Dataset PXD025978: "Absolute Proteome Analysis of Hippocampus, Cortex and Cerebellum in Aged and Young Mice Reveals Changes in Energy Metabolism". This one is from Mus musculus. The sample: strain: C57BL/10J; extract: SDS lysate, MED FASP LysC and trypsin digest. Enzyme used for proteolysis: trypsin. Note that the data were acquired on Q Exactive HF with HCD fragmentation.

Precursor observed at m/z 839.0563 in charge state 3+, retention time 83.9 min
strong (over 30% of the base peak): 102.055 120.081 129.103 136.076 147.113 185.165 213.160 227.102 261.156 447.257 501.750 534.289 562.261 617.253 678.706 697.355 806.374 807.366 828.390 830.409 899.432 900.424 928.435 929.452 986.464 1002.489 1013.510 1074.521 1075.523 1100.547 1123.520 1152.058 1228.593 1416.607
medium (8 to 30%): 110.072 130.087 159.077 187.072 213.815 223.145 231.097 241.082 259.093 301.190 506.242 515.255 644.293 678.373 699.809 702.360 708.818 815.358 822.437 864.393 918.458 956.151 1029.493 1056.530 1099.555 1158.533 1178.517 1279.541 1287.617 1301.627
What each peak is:
ion	m/z
y1 +K	147.113
y2 +N	261.156
y4 +SV	447.257
y5 +S	534.289
y6 +Y	697.355
y7 +M	828.390
y8 +A	899.432
y9 +S	986.464
y10 +I	1099.555
y11 +E	1228.593
b5	617.253
b7 +PT	815.358
b8 +L	928.435
b9 +T	1029.493
b9²⁺	515.255
b10 +E	1158.533
b11²⁺ +E	644.293
b12 +E	1416.607
b12²⁺	708.818
y1-H2O	129.103
y1-NH3	130.087
b9-H2O²⁺	506.242
b12-H2O²⁺	699.809
immonium E	102.055
immonium Y	136.076
Leading candidate: SREEDPTLTEEEISAMYSSVNK, probability 99%
PTMs: none
Mass error: +1.5 ppm
Protein: Phosphoprotein associated with glycosphingolipid-enriched microdomains 1 (Pag1, Q3U1F9)
Organism: Mus musculus
Observed mass: 2514.147 Da